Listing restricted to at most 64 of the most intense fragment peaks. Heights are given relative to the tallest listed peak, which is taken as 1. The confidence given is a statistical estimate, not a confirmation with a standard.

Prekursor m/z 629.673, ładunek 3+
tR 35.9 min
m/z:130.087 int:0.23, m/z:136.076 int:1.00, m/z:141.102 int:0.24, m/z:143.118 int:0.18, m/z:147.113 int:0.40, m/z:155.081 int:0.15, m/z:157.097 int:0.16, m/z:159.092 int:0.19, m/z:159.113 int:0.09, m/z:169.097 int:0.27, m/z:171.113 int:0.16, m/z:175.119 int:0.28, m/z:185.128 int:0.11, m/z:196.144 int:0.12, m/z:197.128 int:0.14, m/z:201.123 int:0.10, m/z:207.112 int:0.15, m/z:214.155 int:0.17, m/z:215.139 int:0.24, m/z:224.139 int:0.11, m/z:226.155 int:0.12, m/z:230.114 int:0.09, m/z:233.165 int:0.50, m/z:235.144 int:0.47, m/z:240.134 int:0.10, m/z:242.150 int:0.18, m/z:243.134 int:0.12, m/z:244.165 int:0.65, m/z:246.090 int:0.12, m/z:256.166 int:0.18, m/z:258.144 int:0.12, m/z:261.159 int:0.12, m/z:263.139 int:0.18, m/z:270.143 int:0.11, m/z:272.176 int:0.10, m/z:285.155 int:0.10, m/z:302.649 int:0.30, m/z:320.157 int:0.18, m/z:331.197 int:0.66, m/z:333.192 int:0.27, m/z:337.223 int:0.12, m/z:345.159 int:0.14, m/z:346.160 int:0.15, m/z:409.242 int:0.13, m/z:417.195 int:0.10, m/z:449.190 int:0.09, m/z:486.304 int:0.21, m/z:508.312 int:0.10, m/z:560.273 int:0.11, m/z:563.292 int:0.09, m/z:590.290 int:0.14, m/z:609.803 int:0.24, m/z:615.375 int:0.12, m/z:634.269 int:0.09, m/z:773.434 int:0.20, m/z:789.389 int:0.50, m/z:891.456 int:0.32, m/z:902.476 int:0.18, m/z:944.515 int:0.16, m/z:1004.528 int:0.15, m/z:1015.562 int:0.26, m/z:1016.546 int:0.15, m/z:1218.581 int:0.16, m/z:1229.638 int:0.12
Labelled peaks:
147.113: y_1
409.242: y_3
508.312: y_4
944.515: y_8
1229.638: y_11
261.159: b_2
130.087: y_1-NH3
233.165: a_2
270.143: internal PAT
136.076: imm Y
Rank 1: FLPATQGDLGELHVYVK
Reliability: 90%
Modifications: none
Calculated monoisotopic mass: 1885.9938 Da
Explained intensity: 22%
Backbone bonds with an ion: 6 of 16
From protein: Synaptotagmin protein 4 (A0A068Y6M1)
Protein positions: 548-564
Protein's organism: Echinococcus multilocularis
Residues the ladder does not order: F1-L2, P3-Q6, G7-L9, G10-H13, Y15-V16

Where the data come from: Biological source: Echinococcus multilocularis. Sample details: material: metacestode vesicle tissue; method: nanoLC C18, Q Exactive, data-dependent label-free. Digestion was done with trypsin. Fragmentation used: HCD.